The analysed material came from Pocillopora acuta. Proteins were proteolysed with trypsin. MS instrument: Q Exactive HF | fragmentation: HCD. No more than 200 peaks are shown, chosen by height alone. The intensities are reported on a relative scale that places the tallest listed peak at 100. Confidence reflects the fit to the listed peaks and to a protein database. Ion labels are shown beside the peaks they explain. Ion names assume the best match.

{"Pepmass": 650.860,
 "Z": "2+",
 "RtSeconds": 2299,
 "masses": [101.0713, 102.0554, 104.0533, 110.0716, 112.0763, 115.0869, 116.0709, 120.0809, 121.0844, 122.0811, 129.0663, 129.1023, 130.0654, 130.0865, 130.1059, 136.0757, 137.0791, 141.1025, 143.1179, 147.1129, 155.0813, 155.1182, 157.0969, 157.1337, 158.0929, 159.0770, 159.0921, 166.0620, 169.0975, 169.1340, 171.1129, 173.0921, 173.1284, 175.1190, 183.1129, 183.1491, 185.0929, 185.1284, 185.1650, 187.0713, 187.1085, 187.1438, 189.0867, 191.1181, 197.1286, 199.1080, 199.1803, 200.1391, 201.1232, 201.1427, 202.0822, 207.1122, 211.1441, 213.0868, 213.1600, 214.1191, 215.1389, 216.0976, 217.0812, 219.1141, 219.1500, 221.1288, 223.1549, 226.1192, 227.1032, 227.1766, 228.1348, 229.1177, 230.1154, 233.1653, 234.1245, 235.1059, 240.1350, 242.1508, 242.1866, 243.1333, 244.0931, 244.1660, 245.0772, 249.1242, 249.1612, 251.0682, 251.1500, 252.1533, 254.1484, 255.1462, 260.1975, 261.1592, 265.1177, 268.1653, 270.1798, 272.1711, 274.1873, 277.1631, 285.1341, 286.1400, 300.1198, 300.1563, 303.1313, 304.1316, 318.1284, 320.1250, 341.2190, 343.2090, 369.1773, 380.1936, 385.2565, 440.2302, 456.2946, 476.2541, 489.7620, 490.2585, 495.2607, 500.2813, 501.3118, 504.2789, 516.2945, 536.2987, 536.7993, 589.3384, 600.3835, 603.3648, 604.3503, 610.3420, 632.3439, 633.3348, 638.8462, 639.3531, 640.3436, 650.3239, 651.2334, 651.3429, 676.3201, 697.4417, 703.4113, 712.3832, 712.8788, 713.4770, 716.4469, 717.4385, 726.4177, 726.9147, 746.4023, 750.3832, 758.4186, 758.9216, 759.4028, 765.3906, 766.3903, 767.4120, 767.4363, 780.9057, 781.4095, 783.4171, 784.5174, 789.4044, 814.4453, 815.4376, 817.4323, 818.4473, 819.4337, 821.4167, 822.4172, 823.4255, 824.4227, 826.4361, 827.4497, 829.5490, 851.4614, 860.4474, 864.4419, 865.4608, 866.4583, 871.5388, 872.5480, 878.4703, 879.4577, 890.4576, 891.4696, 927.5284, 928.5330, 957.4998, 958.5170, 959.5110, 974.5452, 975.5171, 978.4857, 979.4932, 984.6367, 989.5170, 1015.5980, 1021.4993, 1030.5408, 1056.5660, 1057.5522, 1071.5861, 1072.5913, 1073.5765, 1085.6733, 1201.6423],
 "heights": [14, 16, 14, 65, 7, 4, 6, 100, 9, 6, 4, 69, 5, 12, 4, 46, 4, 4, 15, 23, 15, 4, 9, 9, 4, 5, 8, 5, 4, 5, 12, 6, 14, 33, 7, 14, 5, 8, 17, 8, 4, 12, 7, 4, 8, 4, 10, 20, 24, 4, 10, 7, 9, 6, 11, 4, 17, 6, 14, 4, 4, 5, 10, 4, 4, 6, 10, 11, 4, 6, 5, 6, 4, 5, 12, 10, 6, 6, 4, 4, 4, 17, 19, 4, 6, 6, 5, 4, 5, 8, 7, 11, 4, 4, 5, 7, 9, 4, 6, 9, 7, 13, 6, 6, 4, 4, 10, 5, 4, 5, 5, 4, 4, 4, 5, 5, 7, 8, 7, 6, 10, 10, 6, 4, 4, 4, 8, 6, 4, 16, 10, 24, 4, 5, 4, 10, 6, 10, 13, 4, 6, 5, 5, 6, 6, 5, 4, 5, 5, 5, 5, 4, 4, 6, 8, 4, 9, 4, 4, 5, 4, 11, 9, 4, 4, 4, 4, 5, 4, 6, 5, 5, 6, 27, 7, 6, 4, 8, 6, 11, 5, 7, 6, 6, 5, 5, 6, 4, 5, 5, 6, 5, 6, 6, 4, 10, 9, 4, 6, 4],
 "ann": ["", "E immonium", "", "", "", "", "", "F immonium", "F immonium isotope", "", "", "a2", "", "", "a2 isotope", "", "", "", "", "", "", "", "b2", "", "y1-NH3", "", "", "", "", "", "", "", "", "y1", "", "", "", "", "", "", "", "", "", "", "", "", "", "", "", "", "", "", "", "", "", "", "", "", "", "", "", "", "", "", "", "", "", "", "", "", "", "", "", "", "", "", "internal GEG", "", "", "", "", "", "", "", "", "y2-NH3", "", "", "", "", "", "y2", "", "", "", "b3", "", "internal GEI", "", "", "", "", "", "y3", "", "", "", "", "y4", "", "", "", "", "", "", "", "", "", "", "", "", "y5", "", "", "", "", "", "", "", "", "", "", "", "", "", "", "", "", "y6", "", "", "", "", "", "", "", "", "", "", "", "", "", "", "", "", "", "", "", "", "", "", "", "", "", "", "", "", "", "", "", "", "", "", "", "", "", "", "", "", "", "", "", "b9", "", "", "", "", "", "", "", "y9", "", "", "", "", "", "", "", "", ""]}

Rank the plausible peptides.
VGEGEILFIAPR
P(correct): 90%